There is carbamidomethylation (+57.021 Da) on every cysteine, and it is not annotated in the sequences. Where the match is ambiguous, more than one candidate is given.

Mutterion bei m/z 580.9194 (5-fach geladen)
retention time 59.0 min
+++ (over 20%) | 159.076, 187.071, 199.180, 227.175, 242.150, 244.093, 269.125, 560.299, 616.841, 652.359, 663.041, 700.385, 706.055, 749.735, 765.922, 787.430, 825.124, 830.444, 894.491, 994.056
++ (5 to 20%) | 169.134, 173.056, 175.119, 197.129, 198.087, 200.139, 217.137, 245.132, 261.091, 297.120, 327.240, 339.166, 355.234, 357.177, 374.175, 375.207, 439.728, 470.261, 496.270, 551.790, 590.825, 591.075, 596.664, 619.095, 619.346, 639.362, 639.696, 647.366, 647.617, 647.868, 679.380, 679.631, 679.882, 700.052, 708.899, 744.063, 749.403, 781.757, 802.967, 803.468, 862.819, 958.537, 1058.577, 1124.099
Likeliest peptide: ADGALLLMEAKKENIALQLEAAFRER [99%]
Modifications: none; Calculated mass: 2899.5590 Da; Intensity explained: 83%; Backbone bonds with an ion: 20 of 25; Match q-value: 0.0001; Species: Drosophila melanogaster; Residues the ladder does not order: A1-D2, A21-E25
Fragment annotation: y1 = 175.119; y6 = 749.403; y6^2 = 375.207; y7^2 = 439.728; y8^2 = 496.270; y9^2 = 560.299; y10^2 = 616.841; y11^2 = 652.359; y12^2 = 708.899; y13^2 = 765.922; y14^2 = 830.444; y15^2 = 894.491; y15^3 = 596.664; y16^2 = 958.537; y16^3 = 639.362; y17^2 = 994.056; y17^3 = 663.041; y18^2 = 1058.577; y18^3 = 706.055; y19^2 = 1124.099; y19^3 = 749.735; y20^3 = 787.430; y21^3 = 825.124; y22^3 = 862.819; b2 = 187.071; b3 = 244.093; y9-17^2 = 551.790; y12-17^2 = 700.385; b4-18 = 297.120; a2 = 159.076; internal-DG = 173.056; internal-LL-28 = 199.180; internal-AK = 200.139; internal-LM-28 = 217.137; internal-LL = 227.175; internal-LQ = 242.150; internal-LM = 245.132; internal-ME = 261.091; internal-ENI-18 = 339.166; internal-LQL = 355.234; internal-ENI = 357.177; internal-LME = 374.175; y16^3 iso1 = 639.696

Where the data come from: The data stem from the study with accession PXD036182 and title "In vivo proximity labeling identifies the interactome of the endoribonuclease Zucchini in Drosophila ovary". Material from Drosophila melanogaster was analysed. Experimental condition: material: ovary; genotype: transgenic Zucchini-TurboID; treatment: bait: Zucchini-TurboID; extract: streptavidin-enriched biotinylated peptides. Cleavage enzyme: trypsin. These are HCD spectra acquired on Orbitrap Eclipse.